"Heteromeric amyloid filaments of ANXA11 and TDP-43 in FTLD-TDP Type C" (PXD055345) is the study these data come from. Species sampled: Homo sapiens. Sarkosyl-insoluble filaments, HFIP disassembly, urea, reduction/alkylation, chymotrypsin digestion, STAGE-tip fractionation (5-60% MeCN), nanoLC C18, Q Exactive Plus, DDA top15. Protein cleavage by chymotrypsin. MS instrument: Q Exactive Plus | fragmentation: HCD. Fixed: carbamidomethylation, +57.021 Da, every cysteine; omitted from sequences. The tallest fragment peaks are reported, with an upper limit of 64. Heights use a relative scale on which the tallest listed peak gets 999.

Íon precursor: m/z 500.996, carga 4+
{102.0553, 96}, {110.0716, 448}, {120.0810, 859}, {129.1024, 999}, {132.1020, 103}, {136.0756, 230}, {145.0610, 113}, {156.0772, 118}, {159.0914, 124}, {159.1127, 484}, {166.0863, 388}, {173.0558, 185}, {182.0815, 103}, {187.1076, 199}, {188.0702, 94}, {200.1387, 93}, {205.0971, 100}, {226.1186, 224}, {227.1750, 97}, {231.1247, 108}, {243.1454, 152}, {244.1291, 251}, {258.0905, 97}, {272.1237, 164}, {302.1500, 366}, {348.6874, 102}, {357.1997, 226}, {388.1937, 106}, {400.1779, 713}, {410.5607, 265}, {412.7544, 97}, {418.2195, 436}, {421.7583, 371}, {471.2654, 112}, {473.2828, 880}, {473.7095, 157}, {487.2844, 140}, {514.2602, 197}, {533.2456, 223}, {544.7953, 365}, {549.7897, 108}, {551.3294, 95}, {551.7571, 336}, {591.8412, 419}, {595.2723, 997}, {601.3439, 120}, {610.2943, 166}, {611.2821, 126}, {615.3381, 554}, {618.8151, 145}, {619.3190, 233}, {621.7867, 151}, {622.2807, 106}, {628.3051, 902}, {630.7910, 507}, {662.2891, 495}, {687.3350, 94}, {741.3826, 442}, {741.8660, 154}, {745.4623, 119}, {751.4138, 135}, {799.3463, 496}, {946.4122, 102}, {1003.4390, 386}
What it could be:
* DGVNKNIASVGFHEDGRW (99%)
Explained intensity: 57%
Cleavages seen: 14 of 17
Neutral mass: 1999.955 Da
Interpreted peaks: 205.10 y1 | 418.22 y3 | 533.25 y4 | 662.29 y5 | 799.35 y6 | 400.18 y6++ | 946.41 y7 | 473.71 y7++ | 1003.44 y8 | 551.76 y9++ | 595.27 y10++ | 630.79 y11++ | 687.34 y12++ | 173.06 b2 | 272.12 b3 | 514.26 b5 | 628.31 b6 | 741.38 b7 | 621.79 y11-H2O++ | 622.28 y11-NH3++ | 610.29 b6-H2O | 611.28 b6-NH3 | 145.06 a2 | 244.13 a3 | 159.11 int. SV-CO | 187.11 int. SV | 243.15 int. NK | 102.06 immonium E | 110.07 immonium H | 120.08 immonium F | 159.09 immonium W